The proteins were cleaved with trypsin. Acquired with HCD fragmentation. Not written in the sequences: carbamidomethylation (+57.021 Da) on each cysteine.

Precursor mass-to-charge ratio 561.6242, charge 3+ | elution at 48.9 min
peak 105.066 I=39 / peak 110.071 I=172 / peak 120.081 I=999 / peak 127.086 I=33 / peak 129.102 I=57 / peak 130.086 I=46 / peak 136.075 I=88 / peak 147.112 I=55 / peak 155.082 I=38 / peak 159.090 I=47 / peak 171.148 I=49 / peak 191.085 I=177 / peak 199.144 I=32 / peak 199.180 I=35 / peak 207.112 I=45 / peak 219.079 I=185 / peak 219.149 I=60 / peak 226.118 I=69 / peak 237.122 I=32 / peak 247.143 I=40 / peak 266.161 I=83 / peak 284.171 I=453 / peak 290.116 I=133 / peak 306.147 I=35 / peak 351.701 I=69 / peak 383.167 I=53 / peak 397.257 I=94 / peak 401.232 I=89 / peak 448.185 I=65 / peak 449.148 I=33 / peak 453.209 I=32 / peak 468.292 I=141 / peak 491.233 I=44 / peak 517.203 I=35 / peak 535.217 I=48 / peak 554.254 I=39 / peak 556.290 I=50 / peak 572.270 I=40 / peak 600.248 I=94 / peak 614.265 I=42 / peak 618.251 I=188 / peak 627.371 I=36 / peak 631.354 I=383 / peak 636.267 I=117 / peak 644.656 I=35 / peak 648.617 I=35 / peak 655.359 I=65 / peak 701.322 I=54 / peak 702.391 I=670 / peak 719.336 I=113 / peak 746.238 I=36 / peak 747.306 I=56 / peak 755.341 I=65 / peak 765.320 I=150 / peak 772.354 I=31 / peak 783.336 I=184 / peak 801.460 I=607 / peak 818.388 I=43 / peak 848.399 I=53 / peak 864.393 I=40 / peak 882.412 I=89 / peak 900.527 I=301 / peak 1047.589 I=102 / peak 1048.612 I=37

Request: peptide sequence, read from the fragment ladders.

Precursor: m/z 561.6242; charge: 3+; neutral mass: 1681.851 Da.

y series (read from the C-terminus; start 19.018, water plus a proton):
y1 147.112: +128.094 = K
y2 284.171: +137.059 = H
y3 397.257: +113.086 = L/I
y4 468.292: +71.035 = A
y5 631.354: +163.062 = Y
y6 702.391: +71.037 = A
y7 801.460: +99.069 = V
y8 900.527: +99.067 = V
y9 1047.589: +147.062 = F
Interval from the last y ion to the full peptide (MH+): 635.27 = residues left unassigned

b ladder, read from the N-terminal end, beginning with a proton (1.007):
b2 219.079: +218.072 = a gap that fits A + M(+15.99), or M + S (order open)
b3 290.116: +71.037 = A
b5 448.185: +158.069 = a gap that fits A + S, or G + T (order open)
b6 535.217: +87.032 = S
b7 636.267: +101.050 = T
b8 783.336: +147.069 = F

Combined: (218.072 Da)A(158.069 Da)STFVVAYALHK. These steps give only the mass of each gap. Each L may be isoleucine.

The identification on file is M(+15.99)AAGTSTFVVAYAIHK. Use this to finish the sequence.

The gap of 218.072 is M(+15.99)A, calculated 218.073.
The gap of 158.069 is GT, calculated 158.069.
Its calculated mass is 1681.850 Da, and the precursor gives 1681.851.

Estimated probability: 0.99
Labelled peaks:
110.071 → immonium H
120.081 → immonium F
129.102 → y1-H2O
130.086 → y1-NH3
136.075 → immonium Y
147.112 → y1
155.082 → b2-CH4SO
171.148 → int(VV-CO)
191.085 → a2
199.144 → int(VV)
219.079 → b2
219.149 → int(FV-CO)
226.118 → b3-CH4SO
247.143 → int(FV)
266.161 → y2-H2O
284.171 → y2
290.116 → b3
306.147 → int(AYA)
351.701 → y6++
397.257 → y3
401.232 → y7++
448.185 → b5
468.292 → y4
517.203 → b6-H2O
535.217 → b6
572.270 → b7-CH4SO
618.251 → b7-H2O
631.354 → y5
636.267 → b7
702.391 → y6
719.336 → b8-CH4SO
755.341 → a8
765.320 → b8-H2O
783.336 → b8
801.460 → y7
864.393 → b9-H2O
900.527 → y8
1047.589 → y9